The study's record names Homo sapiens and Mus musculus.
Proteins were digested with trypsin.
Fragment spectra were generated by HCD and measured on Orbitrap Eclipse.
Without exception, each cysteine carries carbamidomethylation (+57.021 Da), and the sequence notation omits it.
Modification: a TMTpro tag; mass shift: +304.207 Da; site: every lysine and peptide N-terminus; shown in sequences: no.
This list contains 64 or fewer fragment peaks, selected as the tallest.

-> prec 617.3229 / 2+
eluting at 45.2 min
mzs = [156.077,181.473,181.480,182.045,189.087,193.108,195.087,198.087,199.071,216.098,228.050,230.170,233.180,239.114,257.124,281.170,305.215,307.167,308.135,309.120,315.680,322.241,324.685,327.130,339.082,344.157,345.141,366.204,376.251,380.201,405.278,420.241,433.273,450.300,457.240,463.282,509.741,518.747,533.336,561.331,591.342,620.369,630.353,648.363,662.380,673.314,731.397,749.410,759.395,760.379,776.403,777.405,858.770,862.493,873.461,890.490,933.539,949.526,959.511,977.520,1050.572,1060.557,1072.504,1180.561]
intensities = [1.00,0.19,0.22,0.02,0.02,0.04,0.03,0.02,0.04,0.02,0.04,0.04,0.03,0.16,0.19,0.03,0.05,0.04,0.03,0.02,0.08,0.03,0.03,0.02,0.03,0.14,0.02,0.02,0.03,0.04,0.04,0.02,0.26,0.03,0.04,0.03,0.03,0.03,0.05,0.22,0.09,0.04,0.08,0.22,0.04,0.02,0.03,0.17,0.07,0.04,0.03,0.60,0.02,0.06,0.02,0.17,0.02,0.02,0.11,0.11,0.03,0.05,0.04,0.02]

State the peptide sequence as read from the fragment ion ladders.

The precursor's neutral mass is 1232.631 Da, given m/z 617.3229 and charge 2+.

y ladder from the C-terminus, baseline water + proton = 19.018:
y1 156.077: +137.059 = H
y2 257.124: +101.047 = T
y3 344.157: +87.033 = S
y4 457.240: +113.083 = L/I
y6 673.314: +216.074 = a gap that fits D + T, or E + S (order open)
End of the y ladder to MH+: 560.32 = tentatively Q + Q, after taking off the terminal +304.21

b ladder, starting at 1.007 for a proton, read from the N-terminus:
b1 433.273: +432.266 = Q with the terminal +304.21
b2 561.331: +128.058 = Q
b3 648.363: +87.032 = S
b4 777.405: +129.042 = E
b5 890.490: +113.085 = L/I
b6 977.520: +87.030 = S
Subtracting water and the last b ion from MH+: 238.11 = a gap that fits H + T (order open)

The match is the peptide QQSEISTH. Its calculated mass is 1232.632 Da. The ladders do not distinguish L from I.

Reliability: 99%
Interpreted peaks:
156.077 y(1)
189.087 internal-ST
198.087 internal-QS-H2O
216.098 internal-QS
239.114 y(2)-H2O
257.124 y(2)
305.215 cleaved tag
327.130 internal-QSE-H2O
344.157 y(3)
345.141 internal-QSE
405.278 a(1)
433.273 b(1)
457.240 y(4)
533.336 a(2)
561.331 b(2)
620.369 a(3)
630.353 b(3)-H2O
648.363 b(3)
673.314 y(6)
749.410 a(4)
759.395 b(4)-H2O
760.379 b(4)-NH3
777.405 b(4)
862.493 a(5)
873.461 b(5)-NH3
890.490 b(5)
949.526 a(6)
959.511 b(6)-H2O
977.520 b(6)
1060.557 b(7)-H2O